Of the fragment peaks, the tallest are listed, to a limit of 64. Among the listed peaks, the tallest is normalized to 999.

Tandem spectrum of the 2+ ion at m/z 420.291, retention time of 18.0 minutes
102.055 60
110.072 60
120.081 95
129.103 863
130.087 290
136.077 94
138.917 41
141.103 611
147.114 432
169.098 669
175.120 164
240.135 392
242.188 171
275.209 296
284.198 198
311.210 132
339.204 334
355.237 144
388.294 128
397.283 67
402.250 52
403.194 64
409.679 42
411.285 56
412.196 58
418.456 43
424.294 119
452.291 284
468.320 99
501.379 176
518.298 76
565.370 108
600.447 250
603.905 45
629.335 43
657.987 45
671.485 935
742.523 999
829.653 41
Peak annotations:
147.114  y(1)+
275.209  y(2)+
388.294  y(3)+
501.379  y(4)+
600.447  y(5)+
671.485  y(6)+
742.523  y(7)+
169.098  b(2)+
240.135  b(3)+
339.204  b(4)+
452.291  b(5)+
565.370  b(6)+
129.103  y(1)-H2O+
130.087  y(1)-NH3+
141.103  a(2)+
311.210  a(4)+
424.294  a(5)+
411.285  precursor-H2O++
242.188  internal LK
284.198  internal AVL
355.237  internal AAVL
397.283  internal AVLL
Best hit: PAAVLLKK, firm, 99%
Modifications: none | Calculated mass: 838.5640 Da | Share of listed intensity explained: 87% | Bond coverage: 7 of 7 | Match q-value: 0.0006 | Peptide ends: one end was not made by the enzyme | Residues whose order the peaks leave open: none

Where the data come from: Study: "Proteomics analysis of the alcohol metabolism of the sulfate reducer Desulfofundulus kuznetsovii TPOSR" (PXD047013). Derived from Desulfofundulus sp. TPOSR. Recorded for this sample: strain: TPOSR (DSM 110707); genome: GCF_011393055.1; material: cells; treatment: lactate (20 mM) as electron donor; time: mid-exponential phase. Protein digestion was performed with trypsin. Spectra from Orbitrap Exploris 480, fragmentation method HCD.